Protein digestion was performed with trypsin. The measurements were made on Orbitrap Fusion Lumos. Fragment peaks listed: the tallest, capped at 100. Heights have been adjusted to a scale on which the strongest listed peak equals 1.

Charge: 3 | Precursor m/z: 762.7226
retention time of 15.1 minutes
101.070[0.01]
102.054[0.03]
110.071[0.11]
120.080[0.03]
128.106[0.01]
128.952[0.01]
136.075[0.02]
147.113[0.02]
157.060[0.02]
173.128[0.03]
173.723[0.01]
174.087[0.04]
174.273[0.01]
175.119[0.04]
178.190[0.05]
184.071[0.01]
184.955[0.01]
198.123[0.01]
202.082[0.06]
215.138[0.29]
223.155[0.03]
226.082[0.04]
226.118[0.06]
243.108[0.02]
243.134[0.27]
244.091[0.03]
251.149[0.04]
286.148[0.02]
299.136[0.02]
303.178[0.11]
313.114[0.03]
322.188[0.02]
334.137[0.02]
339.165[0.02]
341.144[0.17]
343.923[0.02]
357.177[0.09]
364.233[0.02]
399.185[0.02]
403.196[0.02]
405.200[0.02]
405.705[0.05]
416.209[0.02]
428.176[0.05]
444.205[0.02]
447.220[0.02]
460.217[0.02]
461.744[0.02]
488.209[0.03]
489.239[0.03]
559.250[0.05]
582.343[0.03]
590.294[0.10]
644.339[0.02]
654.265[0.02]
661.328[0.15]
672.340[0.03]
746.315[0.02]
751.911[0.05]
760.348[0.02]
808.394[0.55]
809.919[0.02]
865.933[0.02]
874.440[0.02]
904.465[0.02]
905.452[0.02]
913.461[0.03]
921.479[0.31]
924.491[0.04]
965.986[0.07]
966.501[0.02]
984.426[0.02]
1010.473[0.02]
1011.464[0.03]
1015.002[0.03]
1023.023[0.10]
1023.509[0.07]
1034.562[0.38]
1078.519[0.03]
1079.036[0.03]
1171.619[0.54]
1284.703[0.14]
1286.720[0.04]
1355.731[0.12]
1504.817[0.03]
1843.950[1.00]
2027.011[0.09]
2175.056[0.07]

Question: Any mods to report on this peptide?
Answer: Nope.

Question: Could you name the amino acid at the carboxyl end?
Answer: Arginine [R].

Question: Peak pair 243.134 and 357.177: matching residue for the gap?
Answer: A residue mass of 114.043, that of asparagine (N), matches the observed gap of 114.043.

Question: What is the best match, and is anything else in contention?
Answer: IENSPQDFALHIIFATGEQR - 0.99

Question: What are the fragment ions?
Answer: 101.070 immonium Q | 102.054 immonium E | 110.071 immonium H | 120.080 immonium F | 174.087 int(NS-CO) | 175.119 y1 | 184.071 int(NS-H2O) | 198.123 int(PQ-CO) | 202.082 int(NS) | 215.138 a2 | 223.155 int(LH-CO) | 226.082 int(EN-H2O) | 226.118 int(PQ) | 243.134 b2 | 244.091 int(EN) | 251.149 int(LH) | 286.148 y2-NH3 | 299.136 int(NSP) | 303.178 y2 | 322.188 int(ALH) | 334.137 int(DFA) | 339.165 b3-H2O | 341.144 int(PQD) | 357.177 b3 | 364.233 int(LHI) | 428.176 int(ENSP) | 444.205 b4 | 447.220 int(DFAL) | 489.239 y4 | 559.250 int(PQDFA) | 590.294 y5 | 661.328 y6 | 751.911 y13++ | 808.394 y7 | 913.461 y16-NH3++ | 921.479 y8 | 1034.562 y9 | 1078.519 y19-NH3++ | 1171.619 y10 | 1284.703 y11 | 1355.731 y12 | 2027.011 y18-NH3